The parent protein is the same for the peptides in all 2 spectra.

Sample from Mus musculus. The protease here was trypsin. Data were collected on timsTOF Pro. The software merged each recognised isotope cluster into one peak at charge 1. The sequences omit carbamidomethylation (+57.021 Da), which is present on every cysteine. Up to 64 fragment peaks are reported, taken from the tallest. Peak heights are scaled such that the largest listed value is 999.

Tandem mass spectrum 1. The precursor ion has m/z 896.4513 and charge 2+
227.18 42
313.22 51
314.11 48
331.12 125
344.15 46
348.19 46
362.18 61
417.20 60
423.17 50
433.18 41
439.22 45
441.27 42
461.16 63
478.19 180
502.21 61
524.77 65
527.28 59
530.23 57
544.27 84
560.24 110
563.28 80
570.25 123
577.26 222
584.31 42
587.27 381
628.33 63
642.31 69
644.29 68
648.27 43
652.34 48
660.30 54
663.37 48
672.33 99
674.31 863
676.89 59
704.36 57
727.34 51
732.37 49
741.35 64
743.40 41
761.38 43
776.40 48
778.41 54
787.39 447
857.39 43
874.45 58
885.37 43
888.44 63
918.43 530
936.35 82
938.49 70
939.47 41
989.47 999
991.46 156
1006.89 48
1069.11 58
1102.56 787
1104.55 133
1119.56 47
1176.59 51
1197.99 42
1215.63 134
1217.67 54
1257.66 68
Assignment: VFTNDILAMLSPEGER (high)
Annotation: 587.27 y5, 674.31 y6 +S, 787.39 y7 +L, 918.43 y8 +M, 989.47 y9 +A, 1102.56 y10 +L, 1215.63 y11 +I, 348.19 b3 +VFT, 577.26 b5 +ND, 344.15 y3-NH3, 570.25 y5-NH3, 560.24 b5-NH3, 672.33 b6-H2O, 227.18 internal IL, 331.12 internal TND, 478.19 internal FTND

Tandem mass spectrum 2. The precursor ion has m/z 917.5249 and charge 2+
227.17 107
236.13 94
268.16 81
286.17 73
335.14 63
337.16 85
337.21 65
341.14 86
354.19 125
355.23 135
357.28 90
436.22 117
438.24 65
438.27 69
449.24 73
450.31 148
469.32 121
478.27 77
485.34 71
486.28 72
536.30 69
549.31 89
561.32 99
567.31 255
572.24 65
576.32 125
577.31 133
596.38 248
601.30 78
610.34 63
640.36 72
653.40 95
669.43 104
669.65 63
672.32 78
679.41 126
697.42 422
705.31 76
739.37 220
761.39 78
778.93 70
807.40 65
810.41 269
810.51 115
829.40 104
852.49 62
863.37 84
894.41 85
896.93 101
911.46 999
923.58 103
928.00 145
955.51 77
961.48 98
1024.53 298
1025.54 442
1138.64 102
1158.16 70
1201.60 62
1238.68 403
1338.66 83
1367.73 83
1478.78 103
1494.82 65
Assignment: ILLQQTLLTAYTNVSR (high)
Annotation: 739.37 y6, 810.41 y7 +A, 911.46 y8 +T, 1024.53 y9 +L, 1238.68 y11 +TL, 1494.82 y13 +QQ, 227.17 b2 +IL, 596.38 b5 +LQQ, 697.42 b6 +T, 810.51 b7 +L, 923.58 b8 +L, 852.49 y15-NH3++, 450.31 b4-H2O, 679.41 b6-H2O, 449.24 internal LTAY

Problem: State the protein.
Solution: Dynein, axonemal, heavy chain 6 (Dnah6, E9Q0B6).